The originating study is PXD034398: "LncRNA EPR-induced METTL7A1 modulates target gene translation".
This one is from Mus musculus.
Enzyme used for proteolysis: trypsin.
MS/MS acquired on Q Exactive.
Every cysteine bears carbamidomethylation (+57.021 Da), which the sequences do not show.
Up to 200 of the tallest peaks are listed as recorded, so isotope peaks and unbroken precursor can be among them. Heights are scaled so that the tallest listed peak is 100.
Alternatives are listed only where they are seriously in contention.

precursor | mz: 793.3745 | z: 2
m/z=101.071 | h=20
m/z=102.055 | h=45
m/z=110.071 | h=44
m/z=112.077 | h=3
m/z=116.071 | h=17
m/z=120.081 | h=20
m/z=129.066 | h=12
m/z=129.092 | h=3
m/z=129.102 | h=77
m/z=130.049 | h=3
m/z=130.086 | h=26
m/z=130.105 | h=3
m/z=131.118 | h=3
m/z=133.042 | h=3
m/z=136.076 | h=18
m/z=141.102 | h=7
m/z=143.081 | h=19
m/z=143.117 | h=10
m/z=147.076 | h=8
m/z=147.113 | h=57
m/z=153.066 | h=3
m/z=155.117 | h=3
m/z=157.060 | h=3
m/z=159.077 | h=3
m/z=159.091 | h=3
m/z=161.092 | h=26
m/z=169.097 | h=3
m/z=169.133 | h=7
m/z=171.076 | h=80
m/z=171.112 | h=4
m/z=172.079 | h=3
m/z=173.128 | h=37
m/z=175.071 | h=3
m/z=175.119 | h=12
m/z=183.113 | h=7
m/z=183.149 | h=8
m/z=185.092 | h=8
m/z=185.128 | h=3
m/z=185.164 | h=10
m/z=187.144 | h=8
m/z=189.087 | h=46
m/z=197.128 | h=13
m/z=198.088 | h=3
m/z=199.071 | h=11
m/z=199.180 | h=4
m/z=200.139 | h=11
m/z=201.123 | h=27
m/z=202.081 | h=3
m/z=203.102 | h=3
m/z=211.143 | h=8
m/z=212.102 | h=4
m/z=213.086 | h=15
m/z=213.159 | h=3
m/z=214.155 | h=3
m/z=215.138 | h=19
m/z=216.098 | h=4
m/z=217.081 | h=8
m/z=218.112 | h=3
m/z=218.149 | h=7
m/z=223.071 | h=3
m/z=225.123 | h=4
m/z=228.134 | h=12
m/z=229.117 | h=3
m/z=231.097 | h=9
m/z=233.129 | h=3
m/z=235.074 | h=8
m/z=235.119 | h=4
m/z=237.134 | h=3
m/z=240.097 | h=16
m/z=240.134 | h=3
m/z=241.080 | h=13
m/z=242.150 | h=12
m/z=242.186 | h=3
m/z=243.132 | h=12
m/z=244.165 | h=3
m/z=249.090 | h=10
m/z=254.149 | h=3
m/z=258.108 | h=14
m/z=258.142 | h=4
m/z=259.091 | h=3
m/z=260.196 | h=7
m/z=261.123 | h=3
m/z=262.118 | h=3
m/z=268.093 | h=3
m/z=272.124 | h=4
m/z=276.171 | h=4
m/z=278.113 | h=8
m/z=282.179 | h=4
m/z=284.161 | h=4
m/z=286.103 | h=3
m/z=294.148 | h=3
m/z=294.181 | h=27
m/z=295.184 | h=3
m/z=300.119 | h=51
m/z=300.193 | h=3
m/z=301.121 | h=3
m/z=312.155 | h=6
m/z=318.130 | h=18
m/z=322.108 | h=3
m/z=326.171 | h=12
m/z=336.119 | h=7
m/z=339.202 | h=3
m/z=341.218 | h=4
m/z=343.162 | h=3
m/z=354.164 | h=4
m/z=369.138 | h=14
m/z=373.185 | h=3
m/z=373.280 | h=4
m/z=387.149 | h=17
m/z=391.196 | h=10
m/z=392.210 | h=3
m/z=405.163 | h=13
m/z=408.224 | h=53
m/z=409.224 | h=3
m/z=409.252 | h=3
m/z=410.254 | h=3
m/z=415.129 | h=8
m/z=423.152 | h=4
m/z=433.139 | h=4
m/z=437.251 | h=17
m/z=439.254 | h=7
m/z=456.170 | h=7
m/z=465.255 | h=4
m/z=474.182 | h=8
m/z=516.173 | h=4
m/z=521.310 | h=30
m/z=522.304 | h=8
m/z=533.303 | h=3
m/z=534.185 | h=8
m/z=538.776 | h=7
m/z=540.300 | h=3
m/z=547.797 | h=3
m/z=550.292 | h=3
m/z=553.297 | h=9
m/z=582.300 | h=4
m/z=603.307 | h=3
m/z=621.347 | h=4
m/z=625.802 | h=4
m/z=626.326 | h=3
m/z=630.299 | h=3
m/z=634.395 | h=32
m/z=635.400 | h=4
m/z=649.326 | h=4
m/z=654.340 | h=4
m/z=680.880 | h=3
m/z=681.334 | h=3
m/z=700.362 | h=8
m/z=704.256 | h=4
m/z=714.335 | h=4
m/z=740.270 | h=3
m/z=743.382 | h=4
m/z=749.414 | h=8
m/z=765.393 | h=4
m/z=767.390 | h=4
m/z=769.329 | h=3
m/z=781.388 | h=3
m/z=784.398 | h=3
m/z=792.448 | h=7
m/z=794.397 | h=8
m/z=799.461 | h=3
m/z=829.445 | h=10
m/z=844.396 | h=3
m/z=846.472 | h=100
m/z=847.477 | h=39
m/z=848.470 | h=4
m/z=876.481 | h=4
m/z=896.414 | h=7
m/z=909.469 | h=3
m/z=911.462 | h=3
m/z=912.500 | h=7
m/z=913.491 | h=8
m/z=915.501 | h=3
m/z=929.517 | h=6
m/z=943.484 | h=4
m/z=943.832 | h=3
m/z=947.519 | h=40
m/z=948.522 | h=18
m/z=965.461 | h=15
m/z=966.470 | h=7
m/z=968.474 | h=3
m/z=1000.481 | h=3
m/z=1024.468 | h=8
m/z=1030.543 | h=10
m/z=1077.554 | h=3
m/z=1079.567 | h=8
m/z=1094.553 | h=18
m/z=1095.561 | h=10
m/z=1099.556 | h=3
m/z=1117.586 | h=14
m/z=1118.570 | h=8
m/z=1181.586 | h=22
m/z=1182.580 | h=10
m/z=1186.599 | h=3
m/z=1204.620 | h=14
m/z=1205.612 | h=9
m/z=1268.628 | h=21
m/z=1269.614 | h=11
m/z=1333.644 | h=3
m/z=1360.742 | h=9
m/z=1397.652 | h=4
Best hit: STESSM(+15.99)TPDLLNFK
Confidence: almost certain
Other contenders: -
Modifications: oxidation on M6
Chemical formula: C67H108N16O26S
Theoretical neutral mass: 1584.7341 Da
Precursor mass error: +0.2 ppm
Explained intensity: 59%
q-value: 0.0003
Observed mass: 1584.734 Da
Peak labels: 102.055 = Imm-E, 120.081 = Imm-F, 129.102 = y1-H2O, 130.086 = y1-NH3, 130.105 = y1-H2O iso1, 147.076 = internal-SS-CO, 147.113 = y1, 157.060 = internal-SS-H2O, 161.092 = a2, 171.076 = b2-H2O, 172.079 = b2-H2O iso1, 175.071 = internal-SS, 185.092 = internal-PD-CO, 189.087 = b2, 199.071 = internal-ES-H2O, 200.139 = internal-LN-CO, 201.123 = internal-DL-CO, 203.102 = internal-TE-CO, 213.086 = internal-PD, 217.081 = internal-ES, 228.134 = internal-LN, 229.117 = internal-DL, 231.097 = internal-TE, 235.074 = internal-SM(+15.99), 249.090 = internal-M(+15.99)T, 262.118 = internal-NF, 276.171 = y2-H2O, 294.181 = y2, 295.184 = y2 iso1, 300.119 = b3-H2O, 301.121 = b3-H2O iso1, 318.130 = b3, 322.108 = internal-SSM(+15.99), 326.171 = internal-PDL, 336.119 = internal-SM(+15.99)T, 341.218 = internal-LLN, 387.149 = b4-H2O, 391.196 = y3-NH3, 405.163 = b4, 408.224 = y3, 409.224 = y3 iso1, 423.152 = internal-SSM(+15.99)T, 439.254 = internal-PDLL, 465.255 = y8-H2O²⁺, 474.182 = b5-H2O, 521.310 = y4, 538.776 = y9-H2O²⁺, 553.297 = internal-PDLLN, 625.802 = y11-H2O²⁺, 634.395 = y5, 635.400 = y5 iso1, 700.362 = internal-PDLLNF, 740.270 = b7, 749.414 = y6, 829.445 = y7-NH3, 846.472 = y7, 847.477 = y7 iso1, 929.517 = y8-H2O, 947.519 = y8, 948.522 = y8 iso1, 1094.553 = y9, 1095.561 = y9 iso1, 1117.586 = y10-CH4SO, 1181.586 = y10, 1182.580 = y10 iso1, 1204.620 = y11-CH4SO, 1268.628 = y11, 1397.652 = y12